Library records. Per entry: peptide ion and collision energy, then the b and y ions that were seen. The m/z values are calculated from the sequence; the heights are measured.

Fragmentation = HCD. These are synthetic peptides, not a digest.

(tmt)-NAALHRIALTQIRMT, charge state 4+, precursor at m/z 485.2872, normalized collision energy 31
-----
x=120.066 y=11 = y1
x=298.182 y=11 = b6(3+)
x=335.877 y=13 = b7(3+)
x=344.213 y=11 = b1
x=359.556 y=47 = b8(3+)
x=375.202 y=3 = y6(2+)
x=397.250 y=21 = b9(3+)
x=407.207 y=29 = y3
x=415.250 y=39 = b2
x=430.933 y=13 = b10(3+)
x=446.769 y=18 = b6(2+)
x=447.259 y=13 = y11(3+)
x=473.619 y=5 = b11(3+)
x=486.287 y=61 = b3
x=503.311 y=11 = b7(2+)
x=520.291 y=79 = y4
x=538.830 y=100 = b8(2+)
x=563.348 y=18 = b13(3+)
x=595.372 y=89 = b9(2+)
x=599.371 y=13 = b4
x=601.856 y=8 = y10(2+)
x=645.896 y=24 = b10(2+)
x=648.350 y=50 = y5
x=670.385 y=37 = y11(2+)
x=709.925 y=16 = b11(2+)
x=726.927 y=18 = y12(2+)
x=749.397 y=26 = y6
-----

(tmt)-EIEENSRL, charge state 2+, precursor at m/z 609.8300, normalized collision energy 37
-----
x=132.102 y=13 = y1
x=288.203 y=7 = y2
x=359.213 y=80 = b1
x=375.235 y=13 = y3
x=472.297 y=40 = b2
x=489.278 y=33 = y4
x=544.283 y=53 = b7(2+)
x=601.339 y=100 = b3
x=618.321 y=27 = y5
x=730.382 y=60 = b4
x=747.363 y=27 = y6
x=844.425 y=33 = b5
x=860.447 y=33 = y7
x=931.457 y=20 = b6
-----

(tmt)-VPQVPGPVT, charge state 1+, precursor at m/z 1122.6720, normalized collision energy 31
-----
x=316.187 y=10 = y3
x=329.239 y=66 = b1
x=373.208 y=5 = y4
x=426.291 y=3 = b2
x=470.261 y=93 = y5
x=554.350 y=67 = b3
x=569.329 y=14 = y6
x=653.418 y=100 = b4
x=750.471 y=2 = b5
x=794.441 y=18 = y8
x=807.493 y=5 = b6
x=1003.614 y=5 = b8
-----

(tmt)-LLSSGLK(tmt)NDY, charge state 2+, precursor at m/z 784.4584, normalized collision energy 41
-----
x=343.254 y=100 = b1
x=456.338 y=54 = b2
x=543.370 y=30 = b3
x=579.387 y=10 = b7(2+)
x=630.402 y=19 = b4
x=636.408 y=5 = b8(2+)
x=687.424 y=43 = b5
x=693.922 y=23 = b9(2+)
x=768.409 y=23 = y4
x=800.508 y=21 = b6
x=881.493 y=8 = y5
x=938.514 y=14 = y6
x=1025.547 y=16 = y7
x=1112.578 y=26 = y8
x=1225.663 y=20 = y9
-----

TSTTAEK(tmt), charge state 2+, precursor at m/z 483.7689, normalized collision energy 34
-----
x=189.087 y=15 = b2
x=339.205 y=3 = y4(2+)
x=376.276 y=51 = y1
x=505.318 y=89 = y2
x=576.355 y=100 = y3
x=677.403 y=56 = y4
x=778.451 y=18 = y5
-----

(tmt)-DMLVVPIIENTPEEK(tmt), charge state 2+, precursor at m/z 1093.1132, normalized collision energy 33
-----
x=345.197 y=32 = b1
x=376.276 y=50 = y1
x=476.238 y=30 = b2
x=505.318 y=14 = y2
x=589.322 y=69 = b3
x=651.361 y=3 = y9(2+)
x=688.390 y=100 = b4
x=731.414 y=53 = y4
x=787.459 y=66 = b5
x=832.461 y=10 = y5
x=946.504 y=12 = y6
x=997.595 y=4 = b7
x=1075.547 y=14 = y7
x=1188.631 y=9 = y8
x=1398.768 y=43 = y10
x=1497.836 y=10 = y11
-----

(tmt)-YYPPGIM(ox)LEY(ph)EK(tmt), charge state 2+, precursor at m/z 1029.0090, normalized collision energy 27
-----
x=376.276 y=10 = y1
x=393.234 y=28 = b1
x=505.318 y=2 = y2
x=556.297 y=100 = b2
x=653.350 y=7 = b3
x=702.838 y=2 = y9(2+)
x=748.348 y=4 = y3
x=751.364 y=40 = y10(2+)
x=807.424 y=2 = b5
x=832.896 y=12 = y11(2+)
x=877.391 y=2 = y4
x=920.508 y=6 = b6
x=990.475 y=4 = y5
x=1067.543 y=2 = b7
x=1137.510 y=4 = y6
x=1180.627 y=1 = b8
x=1307.616 y=7 = y8
x=1309.670 y=2 = b9
x=1404.668 y=5 = y9
x=1501.721 y=27 = y10
x=1664.784 y=3 = y11
x=1681.742 y=2 = b11
-----

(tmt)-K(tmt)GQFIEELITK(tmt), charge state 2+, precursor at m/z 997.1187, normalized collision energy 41
-----
x=376.276 y=68 = y1
x=477.323 y=98 = y2
x=581.355 y=36 = b6(2+)
x=587.428 y=78 = b1
x=590.407 y=52 = y3
x=644.450 y=13 = b2
x=645.877 y=100 = b7(2+)
x=702.419 y=35 = b8(2+)
x=703.492 y=28 = y4
x=772.508 y=55 = b3
x=832.534 y=13 = y5
x=919.577 y=56 = b4
x=961.577 y=16 = y6
x=1032.661 y=35 = b5
x=1161.703 y=45 = b6
x=1290.746 y=82 = b7
x=1403.830 y=48 = b8
x=1406.809 y=14 = y10
x=1516.914 y=29 = b9
-----

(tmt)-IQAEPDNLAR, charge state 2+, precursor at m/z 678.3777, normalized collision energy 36
-----
x=175.119 y=40 = y1
x=246.156 y=4 = y2
x=343.254 y=41 = b1
x=359.240 y=4 = y3
x=471.313 y=30 = b2
x=473.283 y=100 = y4
x=542.350 y=19 = b3
x=671.393 y=86 = b4
x=685.363 y=60 = y6
x=814.405 y=9 = y7
x=883.472 y=48 = b6
x=885.442 y=22 = y8
x=997.515 y=33 = b7
x=1013.501 y=40 = y9
x=1110.599 y=9 = b8
x=1181.636 y=13 = b9
-----

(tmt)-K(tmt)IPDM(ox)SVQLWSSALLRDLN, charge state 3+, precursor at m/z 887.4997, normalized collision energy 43
-----
x=133.061 y=3 = y1
x=294.218 y=21 = b1(2+)
x=350.760 y=19 = b2(2+)
x=399.286 y=1 = b3(2+)
x=456.800 y=100 = b4(2+)
x=517.273 y=5 = y4
x=530.317 y=9 = b5(2+)
x=573.833 y=16 = b6(2+)
x=587.428 y=37 = b1
x=623.367 y=10 = b7(2+)
x=630.357 y=4 = y5
x=687.397 y=16 = b8(2+)
x=700.512 y=17 = b2
x=743.939 y=4 = b9(2+)
x=901.510 y=7 = y8
x=912.592 y=10 = b4
x=988.542 y=14 = y9
x=1146.659 y=2 = b6
x=1174.621 y=14 = y10
x=1287.706 y=5 = y11
x=1415.764 y=2 = y12
x=1514.833 y=2 = y13
-----

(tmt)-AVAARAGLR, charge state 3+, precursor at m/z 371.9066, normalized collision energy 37
-----
x=175.119 y=100 = y1
x=288.203 y=8 = y2
x=301.207 y=59 = b1
x=322.204 y=3 = y6(2+)
x=345.224 y=32 = y3
x=349.729 y=13 = b5(2+)
x=357.722 y=9 = y7(2+)
x=385.248 y=5 = b6(2+)
x=400.276 y=89 = b2
x=407.256 y=16 = y8(2+)
x=413.758 y=37 = b7(2+)
x=416.262 y=70 = y4
x=470.301 y=13 = b8(2+)
x=471.313 y=86 = b3
x=542.350 y=23 = b4
x=643.400 y=3 = y6
x=714.437 y=5 = y7
x=826.510 y=3 = b7
-----

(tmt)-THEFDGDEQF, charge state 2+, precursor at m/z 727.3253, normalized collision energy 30
-----
x=166.086 y=8 = y1
x=294.145 y=9 = y2
x=331.218 y=5 = b1
x=430.211 y=24 = b5(2+)
x=458.722 y=13 = b6(2+)
x=468.277 y=15 = b2
x=516.235 y=100 = b7(2+)
x=580.757 y=53 = b8(2+)
x=597.319 y=23 = b3
x=644.786 y=18 = b9(2+)
x=744.388 y=9 = b4
x=859.415 y=12 = b5
x=916.436 y=4 = b6
x=1031.463 y=16 = b7
x=1160.506 y=15 = b8
x=1288.564 y=1 = b9
-----